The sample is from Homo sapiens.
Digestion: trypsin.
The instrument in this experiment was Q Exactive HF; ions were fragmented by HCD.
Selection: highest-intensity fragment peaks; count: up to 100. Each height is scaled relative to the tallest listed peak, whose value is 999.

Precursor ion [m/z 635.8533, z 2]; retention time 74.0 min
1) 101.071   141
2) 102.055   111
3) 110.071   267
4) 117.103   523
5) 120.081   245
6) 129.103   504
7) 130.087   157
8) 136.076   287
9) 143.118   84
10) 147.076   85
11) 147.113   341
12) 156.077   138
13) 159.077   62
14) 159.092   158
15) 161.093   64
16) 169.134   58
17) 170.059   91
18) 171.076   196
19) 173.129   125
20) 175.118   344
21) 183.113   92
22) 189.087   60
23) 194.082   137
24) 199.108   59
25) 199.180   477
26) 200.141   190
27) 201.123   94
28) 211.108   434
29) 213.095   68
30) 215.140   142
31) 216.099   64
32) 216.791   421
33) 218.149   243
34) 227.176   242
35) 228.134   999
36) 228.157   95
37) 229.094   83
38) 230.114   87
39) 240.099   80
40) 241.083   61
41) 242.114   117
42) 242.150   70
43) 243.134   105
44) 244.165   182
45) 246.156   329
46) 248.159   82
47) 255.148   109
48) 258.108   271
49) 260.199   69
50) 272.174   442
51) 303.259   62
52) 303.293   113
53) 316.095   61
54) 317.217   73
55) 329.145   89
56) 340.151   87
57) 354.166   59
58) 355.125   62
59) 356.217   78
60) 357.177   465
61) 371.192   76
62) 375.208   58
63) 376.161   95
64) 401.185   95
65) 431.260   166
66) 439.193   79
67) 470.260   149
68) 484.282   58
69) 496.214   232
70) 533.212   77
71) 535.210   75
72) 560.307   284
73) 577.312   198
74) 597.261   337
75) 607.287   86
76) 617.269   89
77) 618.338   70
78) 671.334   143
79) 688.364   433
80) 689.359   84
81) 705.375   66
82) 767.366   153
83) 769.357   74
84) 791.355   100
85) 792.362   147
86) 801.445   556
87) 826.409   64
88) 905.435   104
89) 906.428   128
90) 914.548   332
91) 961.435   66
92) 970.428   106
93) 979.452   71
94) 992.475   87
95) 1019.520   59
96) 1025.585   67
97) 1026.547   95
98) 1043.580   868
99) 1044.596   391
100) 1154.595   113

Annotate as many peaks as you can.
y1+ = 147.113 | y2+ = 218.149 | y3+ = 317.217 | y4+ = 431.260 | y5+ = 560.307 | y6+ = 688.364 | y7+ = 801.445 | y9+ = 1043.580 | b2+ = 228.134 | b3+ = 357.177 | b4+ = 470.260 | y1-H2O+ = 129.103 | y1-NH3+ = 130.087 | y2-NH3+ = 201.123 | y6-NH3+ = 671.334 | y9-NH3+ = 1026.547 | y10-NH3+ = 1154.595 | y10-H2O++ = 577.312 | b2-NH3+ = 211.108 | b3-NH3+ = 340.151 | a2+ = 200.141 | internal ELI = 356.217 | internal QEL = 371.192 | imm Q = 101.071 | imm E = 102.055

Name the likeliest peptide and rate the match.
VQELIQENVAK, firm, 99%

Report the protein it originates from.
Myotubularin-related protein 13 (SBF2, Q86WG5), residues 501 to 511.

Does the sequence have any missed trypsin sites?
No missed cleavages.